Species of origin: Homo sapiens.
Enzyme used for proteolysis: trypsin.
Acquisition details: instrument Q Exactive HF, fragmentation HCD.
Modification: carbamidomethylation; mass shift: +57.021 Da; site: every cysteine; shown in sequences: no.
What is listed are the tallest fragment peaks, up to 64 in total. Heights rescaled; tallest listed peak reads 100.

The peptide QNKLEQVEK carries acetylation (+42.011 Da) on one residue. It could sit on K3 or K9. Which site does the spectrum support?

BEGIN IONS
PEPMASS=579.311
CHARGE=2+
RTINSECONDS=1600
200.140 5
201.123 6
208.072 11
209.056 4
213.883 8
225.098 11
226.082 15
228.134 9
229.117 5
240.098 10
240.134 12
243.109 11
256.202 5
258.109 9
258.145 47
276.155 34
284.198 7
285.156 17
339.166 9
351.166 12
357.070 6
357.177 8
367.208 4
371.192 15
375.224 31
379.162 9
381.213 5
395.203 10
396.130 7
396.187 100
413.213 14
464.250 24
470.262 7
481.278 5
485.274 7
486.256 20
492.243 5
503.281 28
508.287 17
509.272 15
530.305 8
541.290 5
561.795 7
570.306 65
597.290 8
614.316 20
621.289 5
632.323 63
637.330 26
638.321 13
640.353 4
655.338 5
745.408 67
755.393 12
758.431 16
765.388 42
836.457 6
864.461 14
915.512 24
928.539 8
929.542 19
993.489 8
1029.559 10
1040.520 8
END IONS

The modification is placed on K3, which gives QNK(+42.01)LEQVEK. Fits K3, not K9: y2 at 276.155, y5 at 632.323 and y6 at 745.408.

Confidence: high, 99%
Annotation: 200.140: int QV-CO, 201.123: int VE-CO, 225.098: b2-H2O, 226.082: b2-NH3, 228.134: int QV, 229.117: int VE, 240.098: int EQ-H2O, 243.109: b2, 256.202: int K(+42.01)L-CO, 258.109: int EQ, 258.145: y2-H2O, 276.155: y2, 284.198: int K(+42.01)L, 285.156: int NK(+42.01), 339.166: int EQV-H2O, 357.177: int EQV, 371.192: int LEQ, 375.224: y3, 395.203: b3-H2O, 396.187: b3-NH3, 413.213: b3, 470.262: int LEQV, 485.274: y4-H2O, 486.256: y4-NH3, 503.281: y4, 508.287: b4-H2O, 509.272: b4-NH3, 570.306: p-H2O 2+, 614.316: y5-H2O, 632.323: y5, 637.330: b5-H2O, 655.338: b5, 745.408: y6, 765.388: b6-H2O, 864.461: b7-H2O, 915.512: y7, 993.489: b8-H2O, 1029.559: y8